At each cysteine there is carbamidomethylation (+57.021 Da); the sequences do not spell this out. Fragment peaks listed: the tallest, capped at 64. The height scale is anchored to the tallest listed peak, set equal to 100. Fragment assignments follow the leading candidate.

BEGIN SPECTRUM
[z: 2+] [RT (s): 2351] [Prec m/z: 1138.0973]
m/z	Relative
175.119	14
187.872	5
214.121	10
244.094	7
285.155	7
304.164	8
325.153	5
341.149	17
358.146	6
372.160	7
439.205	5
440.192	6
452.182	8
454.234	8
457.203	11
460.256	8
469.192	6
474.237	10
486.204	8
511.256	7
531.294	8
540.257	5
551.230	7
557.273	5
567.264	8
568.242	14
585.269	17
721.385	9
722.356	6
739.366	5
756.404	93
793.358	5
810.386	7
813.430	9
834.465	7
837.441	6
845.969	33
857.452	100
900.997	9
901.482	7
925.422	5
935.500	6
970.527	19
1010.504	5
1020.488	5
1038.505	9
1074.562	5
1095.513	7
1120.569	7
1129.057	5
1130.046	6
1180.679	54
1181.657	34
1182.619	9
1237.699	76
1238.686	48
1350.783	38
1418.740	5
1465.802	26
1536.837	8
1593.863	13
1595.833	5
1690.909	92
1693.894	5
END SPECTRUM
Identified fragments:
* 175.119 = y1+
* 304.164 = y2+
* 460.256 = y3+
* 531.294 = y4+
* 756.404 = y6+
* 857.452 = y7+
* 970.527 = y8+
* 1180.679 = y10+
* 1237.699 = y11+
* 1350.783 = y12+
* 1465.802 = y13+
* 1536.837 = y14+
* 1593.863 = y15+
* 1690.909 = y16+
* 845.969 = y16++
* 214.121 = b2+
* 285.155 = b3+
* 457.203 = b5+
* 585.269 = b6+
* 810.386 = b9+
* 925.422 = b10+
* 1038.505 = b11+
* 1095.513 = b12+
* 1418.740 = b15+
* 739.366 = y6-NH3+
* 837.441 = y16-NH3++
* 900.997 = y17-H2O++
* 901.482 = y17-NH3++
* 325.153 = b4-NH3+
* 439.205 = b5-H2O+
* 567.264 = b6-H2O+
* 568.242 = b6-NH3+
* 793.358 = b9-NH3+
* 1020.488 = b11-H2O+
* 557.273 = a6+
* 244.094 = DQ internal
* 341.149 = DQP internal
* 454.234 = PGADL internal
* 511.256 = PGADLG internal
Best hit: VNAGDQPGADLGPLITPQAK[Formyl]ER (confidence 90%)
Modified residues: formylation on K20 | Calculated mass: 2274.1604 Da | Precursor mass error: +8.6 ppm | Protein: Methylmalonate-semialdehyde/malonate-semialdehyde dehydrogenase [acylating], mitochondrial (ALDH6A1, Q02252) | Position in protein: 345-366 | Protein's organism: Homo sapiens | Neutral mass: 2274.180 Da | Residues whose order the peaks leave open: V1-N2, G4-D5, P13-L14, P17-Q18

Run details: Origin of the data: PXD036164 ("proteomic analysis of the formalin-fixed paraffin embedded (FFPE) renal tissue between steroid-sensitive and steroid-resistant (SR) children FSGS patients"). In terms of species, the sample is from Homo sapiens. Sample conditions: material: kidney biopsy, formalin-fixed paraffin-embedded; clinical group: focal segmental glomerulosclerosis (children). Digestion enzyme: trypsin. Spectra were recorded on Q Exactive HF using HCD fragmentation.